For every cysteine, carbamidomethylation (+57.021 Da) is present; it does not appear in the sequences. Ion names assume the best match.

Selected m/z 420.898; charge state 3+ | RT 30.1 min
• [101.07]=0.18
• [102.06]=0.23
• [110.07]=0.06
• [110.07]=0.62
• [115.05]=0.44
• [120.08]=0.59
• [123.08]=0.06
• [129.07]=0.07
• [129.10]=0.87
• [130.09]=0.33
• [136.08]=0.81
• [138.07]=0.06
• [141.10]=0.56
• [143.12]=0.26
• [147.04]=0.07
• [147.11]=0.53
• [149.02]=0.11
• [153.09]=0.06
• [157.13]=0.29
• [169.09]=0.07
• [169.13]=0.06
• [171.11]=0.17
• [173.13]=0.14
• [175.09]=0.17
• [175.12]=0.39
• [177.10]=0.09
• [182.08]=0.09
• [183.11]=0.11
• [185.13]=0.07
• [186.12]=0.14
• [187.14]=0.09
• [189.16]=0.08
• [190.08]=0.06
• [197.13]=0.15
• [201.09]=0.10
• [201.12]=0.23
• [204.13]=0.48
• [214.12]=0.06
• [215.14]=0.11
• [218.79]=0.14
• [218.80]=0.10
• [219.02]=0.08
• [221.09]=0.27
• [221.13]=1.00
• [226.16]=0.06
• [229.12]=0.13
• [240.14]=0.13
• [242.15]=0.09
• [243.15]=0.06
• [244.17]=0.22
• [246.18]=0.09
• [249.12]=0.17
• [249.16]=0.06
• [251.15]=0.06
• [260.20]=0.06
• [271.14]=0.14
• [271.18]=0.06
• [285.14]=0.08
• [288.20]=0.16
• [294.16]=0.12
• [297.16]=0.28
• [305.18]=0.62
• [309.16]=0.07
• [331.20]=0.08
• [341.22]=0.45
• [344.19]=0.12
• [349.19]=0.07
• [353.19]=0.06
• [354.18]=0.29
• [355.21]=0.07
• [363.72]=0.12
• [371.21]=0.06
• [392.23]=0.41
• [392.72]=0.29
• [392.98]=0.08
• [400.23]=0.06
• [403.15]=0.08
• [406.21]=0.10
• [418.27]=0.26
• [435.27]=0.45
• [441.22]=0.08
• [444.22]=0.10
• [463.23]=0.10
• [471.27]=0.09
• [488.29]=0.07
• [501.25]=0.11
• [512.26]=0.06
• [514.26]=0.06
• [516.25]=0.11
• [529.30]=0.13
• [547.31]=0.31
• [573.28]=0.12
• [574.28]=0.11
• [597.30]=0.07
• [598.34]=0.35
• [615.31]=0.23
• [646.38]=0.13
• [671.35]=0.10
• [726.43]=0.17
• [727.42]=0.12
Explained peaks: 147.11 is y1 +K, 204.13 is y2 +G, 305.18 is y3 +T, 418.27 is y4 +I, 547.31 is y5 +E, 646.38 is y6 +V, 344.19 is b2 +TK[+114.0429], 516.25 is b4 +DG, 615.31 is b5 +V, 129.10 is y1-H2O, 130.09 is y1-NH3, 186.12 is y2-H2O, 201.12 is y4-NH3++, 529.30 is y5-H2O, 597.30 is b5-H2O, 514.26 is internal K[+114.0429]DGV, 102.06 is Imm-E
Suggested sequence: TK[+114.0429]DGVVEITGK
Match confidence: 0.99
Modified residues: a diglycine remnant of ubiquitin on K2
Chemical formula: C53H93N15O20
Theoretical neutral mass: 1259.6721 Da
Intensity explained: 26%
Backbone bonds with an ion: 8 of 10
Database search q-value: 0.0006
Source protein: Heat shock protein beta-1 (HSPB1, P04792)
Observed mass: 1259.672 Da
Order not fixed by the main ion series: T1-K2, D3-G4

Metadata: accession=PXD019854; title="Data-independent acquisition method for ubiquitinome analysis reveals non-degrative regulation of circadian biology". The sample under study is from Homo sapiens. Conditions of this sample: strain: U2OS; material: cells; treatment: MG132 (proteasome inhibitor); dose: 10 µM; time: 4 h; medium: DMEM with 10% fetal bovine serum; extract: diGly (K-ε-GG) antibody enrichment; fraction: pool P1. Proteins were subjected to digestion with trypsin. Acquired on Q Exactive with HCD.